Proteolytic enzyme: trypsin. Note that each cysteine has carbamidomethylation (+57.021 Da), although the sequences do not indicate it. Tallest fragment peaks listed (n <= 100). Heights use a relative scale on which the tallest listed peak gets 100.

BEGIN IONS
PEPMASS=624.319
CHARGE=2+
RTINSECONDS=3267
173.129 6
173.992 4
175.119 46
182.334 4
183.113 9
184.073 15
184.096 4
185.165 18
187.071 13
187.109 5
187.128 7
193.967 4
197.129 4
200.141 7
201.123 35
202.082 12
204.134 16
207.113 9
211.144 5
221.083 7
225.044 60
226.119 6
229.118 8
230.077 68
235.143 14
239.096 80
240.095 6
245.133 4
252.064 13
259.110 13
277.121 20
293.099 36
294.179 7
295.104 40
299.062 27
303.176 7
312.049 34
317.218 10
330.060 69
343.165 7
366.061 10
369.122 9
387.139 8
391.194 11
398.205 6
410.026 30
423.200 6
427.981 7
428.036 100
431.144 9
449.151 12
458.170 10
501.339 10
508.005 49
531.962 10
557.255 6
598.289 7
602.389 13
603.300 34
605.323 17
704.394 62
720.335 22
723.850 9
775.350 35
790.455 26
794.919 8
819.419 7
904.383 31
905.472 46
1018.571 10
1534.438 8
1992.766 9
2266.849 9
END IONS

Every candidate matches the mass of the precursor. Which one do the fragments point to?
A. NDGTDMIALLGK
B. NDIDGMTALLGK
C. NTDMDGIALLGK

NDIDGMTALLGK, listed as B. b and y ion matches: 5 for A, 9 for B and 3 for C.

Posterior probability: 0.99
Matched peaks:
m/z 230.077: b2
m/z 905.472: y9
m/z 790.455: y8
m/z 204.134: y2
m/z 602.389: y6
m/z 202.082: a2
m/z 501.339: y5
m/z 317.218: y3
m/z 1018.571: y10
m/z 343.165: b3
m/z 187.109: y2-NH3